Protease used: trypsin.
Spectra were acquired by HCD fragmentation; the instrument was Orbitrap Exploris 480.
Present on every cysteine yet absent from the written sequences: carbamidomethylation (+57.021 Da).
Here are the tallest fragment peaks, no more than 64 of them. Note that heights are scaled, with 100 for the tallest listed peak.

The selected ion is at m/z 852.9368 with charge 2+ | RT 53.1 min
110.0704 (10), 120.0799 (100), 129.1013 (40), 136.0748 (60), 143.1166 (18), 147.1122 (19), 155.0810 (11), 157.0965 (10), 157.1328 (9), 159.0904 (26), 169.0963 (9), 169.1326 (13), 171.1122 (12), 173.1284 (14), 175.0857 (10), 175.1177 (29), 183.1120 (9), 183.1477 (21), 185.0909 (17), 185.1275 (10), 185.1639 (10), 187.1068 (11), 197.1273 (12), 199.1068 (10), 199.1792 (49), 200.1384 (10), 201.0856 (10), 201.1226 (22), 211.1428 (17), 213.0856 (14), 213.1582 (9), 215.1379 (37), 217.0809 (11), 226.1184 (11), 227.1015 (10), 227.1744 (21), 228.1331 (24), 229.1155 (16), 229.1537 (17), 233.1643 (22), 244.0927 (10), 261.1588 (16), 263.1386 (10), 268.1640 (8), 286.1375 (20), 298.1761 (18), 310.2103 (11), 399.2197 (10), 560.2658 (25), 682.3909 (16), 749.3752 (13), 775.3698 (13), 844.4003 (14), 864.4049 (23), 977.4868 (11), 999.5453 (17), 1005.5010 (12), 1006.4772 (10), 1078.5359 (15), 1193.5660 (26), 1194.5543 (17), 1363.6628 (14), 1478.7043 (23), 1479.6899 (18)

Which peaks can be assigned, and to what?
- y1 +K, 147.1122
- y6, 749.3752
- y7 +D, 864.4049
- y8 +I, 977.4868
- y9 +T, 1078.5359
- y10 +D, 1193.5660
- y12 +GL, 1363.6628
- y13 +D, 1478.7043
- b2 +LL, 227.1744
- b4 +DG, 399.2197
- y1-H2O, 129.1013
- a2, 199.1792
- LDG internal, 286.1375
- imm W, 159.0904

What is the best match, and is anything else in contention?
1. LLDGLDTIDWTDSLK, near certain, 99%

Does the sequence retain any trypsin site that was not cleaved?
Missed sites: 0.

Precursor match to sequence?
By calculation the m/z is 852.9382, which means an error of -1.6 ppm.

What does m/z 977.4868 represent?
For m/z 977.4868, the assignment is y8: the last 8 residues (IDWTDSLK), charge 1+.